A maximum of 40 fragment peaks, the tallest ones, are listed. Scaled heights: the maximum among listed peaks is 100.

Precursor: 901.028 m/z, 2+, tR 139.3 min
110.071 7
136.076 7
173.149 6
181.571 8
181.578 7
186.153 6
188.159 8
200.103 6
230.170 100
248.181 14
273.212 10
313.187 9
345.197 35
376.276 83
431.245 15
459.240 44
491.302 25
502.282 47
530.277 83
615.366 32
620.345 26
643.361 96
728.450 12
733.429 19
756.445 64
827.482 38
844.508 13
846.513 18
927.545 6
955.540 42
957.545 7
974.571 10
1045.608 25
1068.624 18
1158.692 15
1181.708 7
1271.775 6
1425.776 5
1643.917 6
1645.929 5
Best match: [TMT6plex]-DNALLAQLIQ[Deamidated]DK[TMT6plex]
ID confidence: almost certain
Other candidates: -
Modifications: a TMT 6/10/11-plex tag on the N-terminus, deamidation on Q10 and a TMT 6/10/11-plex tag on K12; Explained intensity: 90%; Cleavages seen: 11 of 11; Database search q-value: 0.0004; Protein match: Syntaxin-binding protein 1 (Stxbp1, O08599); Location: 197-208; Organism: Mus musculus; Precursor neutral mass: 1800.041 Da; Residues whose order the peaks leave open: none
Ions assigned:
200.103 → internal-AQ
230.170 → cleaved tag
313.187 → internal-LAQ
345.197 → b(1)
376.276 → y(1)
431.245 → a(2)
459.240 → b(2)
491.302 → y(2)
502.282 → a(3)
530.277 → b(3)
615.366 → a(4)
620.345 → y(3)
643.361 → b(4)
728.450 → a(5)
733.429 → y(4)
756.445 → b(5)
827.482 → b(6)
846.513 → y(5)
927.545 → a(7)
955.540 → b(7)
957.545 → y(6)-NH3
974.571 → y(6)
1045.608 → y(7)
1068.624 → b(8)
1158.692 → y(8)
1181.708 → b(9)
1271.775 → y(9)
1425.776 → b(11)

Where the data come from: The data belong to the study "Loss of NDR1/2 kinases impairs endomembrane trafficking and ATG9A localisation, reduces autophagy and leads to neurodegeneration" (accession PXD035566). Sample organism: Mus musculus. The digest was prepared with trypsin. Setup: Orbitrap Eclipse, HCD.